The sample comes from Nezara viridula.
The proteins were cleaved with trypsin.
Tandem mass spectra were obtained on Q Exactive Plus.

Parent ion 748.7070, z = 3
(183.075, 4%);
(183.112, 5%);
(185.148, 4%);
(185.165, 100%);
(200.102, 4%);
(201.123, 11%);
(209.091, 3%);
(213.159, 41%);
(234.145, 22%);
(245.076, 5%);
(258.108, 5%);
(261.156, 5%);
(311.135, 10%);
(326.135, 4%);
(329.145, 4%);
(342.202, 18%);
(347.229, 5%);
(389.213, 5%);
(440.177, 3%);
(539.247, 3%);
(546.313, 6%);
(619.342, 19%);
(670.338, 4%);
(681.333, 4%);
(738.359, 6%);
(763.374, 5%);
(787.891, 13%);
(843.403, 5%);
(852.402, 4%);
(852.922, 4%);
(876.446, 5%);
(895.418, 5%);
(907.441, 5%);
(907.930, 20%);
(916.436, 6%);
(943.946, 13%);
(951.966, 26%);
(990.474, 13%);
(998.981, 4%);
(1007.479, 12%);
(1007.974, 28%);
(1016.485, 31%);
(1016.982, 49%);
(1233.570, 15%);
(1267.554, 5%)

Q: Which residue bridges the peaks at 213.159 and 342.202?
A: Measured gap 129.043 versus residue mass 129.043: a match to glutamate (E).

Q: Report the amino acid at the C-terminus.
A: Lysine [K].

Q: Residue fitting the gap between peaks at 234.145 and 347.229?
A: Between the peaks lies a gap of 113.084, matching leucine or isoleucine (L/I), for which the residue mass is 113.084.

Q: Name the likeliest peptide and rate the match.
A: VIEAQEVNKNENQESANISK (confidence 99%)

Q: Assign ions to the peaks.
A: {"183.112": "internal-IS-H2O", "185.165": "a2", "200.102": "internal-AQ", "201.123": "internal-IS", "213.159": "b2", "234.145": "y2", "258.108": "internal-QE", "311.135": "internal-EAQ-H2O", "329.145": "internal-EAQ", "342.202": "b3", "347.229": "y3", "619.342": "y6", "670.338": "b6", "681.333": "y12^2", "738.359": "y13^2", "787.891": "y14^2", "843.403": "y15-H2O^2", "852.402": "y15^2", "876.446": "y8", "907.441": "y16-H2O^2", "907.930": "y16-NH3^2", "916.436": "y16^2", "951.966": "y17^2", "990.474": "y9", "1007.479": "y18-H2O^2", "1007.974": "y18-NH3^2", "1016.485": "y18^2", "1016.982": "y18^2 M+1", "1233.570": "y11"}